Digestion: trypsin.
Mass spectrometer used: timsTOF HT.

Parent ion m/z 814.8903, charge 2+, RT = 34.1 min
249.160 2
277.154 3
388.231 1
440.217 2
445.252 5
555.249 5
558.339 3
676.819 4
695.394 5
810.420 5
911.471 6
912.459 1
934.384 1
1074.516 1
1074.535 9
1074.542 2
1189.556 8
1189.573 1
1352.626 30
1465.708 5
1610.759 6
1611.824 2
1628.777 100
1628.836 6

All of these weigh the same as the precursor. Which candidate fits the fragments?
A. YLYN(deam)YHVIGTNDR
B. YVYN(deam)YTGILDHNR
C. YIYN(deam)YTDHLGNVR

C = YIYN(deam)YTDHLGNVR.

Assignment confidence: 0.99
Labelled peaks: a2 = 249.16; b2 = 277.15; y3 = 388.23; b3 = 440.22; y4 = 445.25; b4 = 555.25; y5 = 558.34; y11++ = 676.82; y6 = 695.39; y7 = 810.42; y8 = 911.47; b7 = 934.38; y9 = 1074.54; y10 = 1189.56; y11 = 1352.63; y12 = 1465.71; precursor = 1628.78